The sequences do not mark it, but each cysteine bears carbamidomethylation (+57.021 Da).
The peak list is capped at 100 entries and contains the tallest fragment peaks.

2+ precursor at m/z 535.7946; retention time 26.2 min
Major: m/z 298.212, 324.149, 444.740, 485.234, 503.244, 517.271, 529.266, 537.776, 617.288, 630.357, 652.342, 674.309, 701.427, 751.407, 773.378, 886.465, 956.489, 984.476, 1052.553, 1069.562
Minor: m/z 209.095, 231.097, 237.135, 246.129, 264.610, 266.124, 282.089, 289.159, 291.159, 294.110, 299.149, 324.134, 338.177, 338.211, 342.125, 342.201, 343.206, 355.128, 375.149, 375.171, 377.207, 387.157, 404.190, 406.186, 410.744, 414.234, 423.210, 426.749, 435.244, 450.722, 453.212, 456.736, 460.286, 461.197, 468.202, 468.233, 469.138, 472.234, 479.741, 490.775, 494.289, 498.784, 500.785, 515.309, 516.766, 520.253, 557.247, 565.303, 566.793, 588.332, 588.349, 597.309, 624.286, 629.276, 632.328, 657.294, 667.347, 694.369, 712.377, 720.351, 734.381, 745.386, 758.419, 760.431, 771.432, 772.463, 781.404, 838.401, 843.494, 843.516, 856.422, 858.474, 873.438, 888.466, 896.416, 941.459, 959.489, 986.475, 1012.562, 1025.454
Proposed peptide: IALVGNPN[+0.9840]SGK
Certainty: 0.95
Modifications: deamidation on N8 | Formula: C46H79N13O16 | Theoretical neutral mass: 1069.5768 Da | Cleavages seen: 5 of 10 | Protein's organism: Caulobacter vibrioides | Residues whose order the peaks leave open: I1-A2, P7-K11
Identified fragments:
| m/z | ion |
|---|---|
| 503.244 | y5 |
| 617.288 | y6 |
| 674.309 | y7 |
| 773.378 | y8 |
| 886.465 | y9 |
| 298.212 | b3 |
| 485.234 | y5-H2O |

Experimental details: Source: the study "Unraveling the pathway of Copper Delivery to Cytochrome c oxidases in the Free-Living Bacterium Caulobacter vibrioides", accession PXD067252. The material is from Caulobacter vibrioides NA1000. Conditions of this sample: strain: NA1000; material: whole cells. enzyme=trypsin. MS instrument: timsTOF Pro.